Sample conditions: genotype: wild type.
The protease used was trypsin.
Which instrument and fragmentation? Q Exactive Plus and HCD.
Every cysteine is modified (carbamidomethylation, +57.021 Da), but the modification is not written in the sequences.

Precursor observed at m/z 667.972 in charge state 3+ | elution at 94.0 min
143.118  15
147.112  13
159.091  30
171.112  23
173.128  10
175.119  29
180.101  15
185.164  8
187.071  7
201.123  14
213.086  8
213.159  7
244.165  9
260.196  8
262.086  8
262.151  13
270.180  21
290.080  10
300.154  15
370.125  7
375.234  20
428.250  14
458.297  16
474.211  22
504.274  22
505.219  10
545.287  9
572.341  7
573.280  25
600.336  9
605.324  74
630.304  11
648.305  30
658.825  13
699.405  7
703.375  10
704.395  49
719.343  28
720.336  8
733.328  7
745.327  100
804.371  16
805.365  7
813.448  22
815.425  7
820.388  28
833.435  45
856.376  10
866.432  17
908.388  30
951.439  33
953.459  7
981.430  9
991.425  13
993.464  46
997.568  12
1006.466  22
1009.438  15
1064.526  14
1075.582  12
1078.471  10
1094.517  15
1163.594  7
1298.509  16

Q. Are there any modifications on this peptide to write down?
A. Yes. Modification(s): deamidation on N7.

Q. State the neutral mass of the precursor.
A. Take the m/z, subtract 1.00728, multiply what remains by 3, and you get 2000.894 Da.

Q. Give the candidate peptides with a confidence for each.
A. RDAMVGN(deam)YTCEVTELSR
P(correct): 0.99
Other candidates: -

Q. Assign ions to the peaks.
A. int VT-CO (173.128), y1+ (175.119), int DA (187.071), int VT (201.123), int TC (262.086), y2+ (262.151), int CE (290.080), y3+ (375.234), b4+ (474.211), y4+ (504.274), b9++ (505.219), a5+ (545.287), b5+ (573.280), y5+ (605.324), b6+ (630.304), y6+ (704.395), b7+ (745.327), y7-H2O+ (815.425), y7+ (833.435), b8+ (908.388), b9-H2O+ (991.425), y8+ (993.464), b9+ (1009.438), y9+ (1094.517), b11+ (1298.509)

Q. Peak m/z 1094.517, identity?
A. m/z 1094.517 is labelled y9+, which refers to the last 9 residues (TCEVTELSR), charge 1+.